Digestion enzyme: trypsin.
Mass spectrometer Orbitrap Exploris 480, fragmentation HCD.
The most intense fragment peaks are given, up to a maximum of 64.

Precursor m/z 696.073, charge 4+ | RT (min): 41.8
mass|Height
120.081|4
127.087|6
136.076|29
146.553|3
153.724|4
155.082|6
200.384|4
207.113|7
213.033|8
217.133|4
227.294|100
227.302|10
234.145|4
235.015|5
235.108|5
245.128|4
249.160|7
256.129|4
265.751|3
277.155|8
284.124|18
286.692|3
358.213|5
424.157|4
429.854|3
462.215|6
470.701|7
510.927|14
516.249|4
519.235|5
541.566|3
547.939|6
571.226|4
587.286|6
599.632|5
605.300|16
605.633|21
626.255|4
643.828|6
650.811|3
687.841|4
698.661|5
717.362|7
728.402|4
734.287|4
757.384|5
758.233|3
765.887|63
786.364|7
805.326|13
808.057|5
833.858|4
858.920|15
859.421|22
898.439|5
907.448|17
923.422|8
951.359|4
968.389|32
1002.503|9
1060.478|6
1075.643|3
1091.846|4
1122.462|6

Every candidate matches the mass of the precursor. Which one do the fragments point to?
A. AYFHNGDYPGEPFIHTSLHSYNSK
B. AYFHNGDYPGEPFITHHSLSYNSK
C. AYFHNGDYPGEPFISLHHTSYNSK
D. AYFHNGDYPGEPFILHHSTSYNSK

Which one? D, AYFHNGDYPGEPFILHHSTSYNSK.

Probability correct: 99%
Labelled peaks: F immonium = 120.081 | int PG-CO = 127.087 | Y immonium = 136.076 | int PG = 155.082 | a2+ = 207.113 | int PF-CO = 217.133 | y2+ = 234.145 | b2+ = 235.108 | int PF = 245.128 | y4++ = 256.129 | int PGE = 284.124 | int PFI = 358.213 | int HNGD = 424.157 | y8++ = 462.215 | y13+++ = 510.927 | b4+ = 519.235 | y10++ = 587.286 | y16+++ = 605.300 | y16+++ M+1 = 605.633 | b11++ = 626.255 | y11++ = 643.828 | y12++ = 717.362 | y13++ = 765.887 | y7+ = 786.364 | b7+ = 805.326 | y15++ = 858.920 | y15++ M+1 = 859.421 | y16-H2O++ = 898.439 | y16++ = 907.448 | y8+ = 923.422 | b8-NH3+ = 951.359 | b8+ = 968.389 | y9+ = 1060.478 | b10+ = 1122.462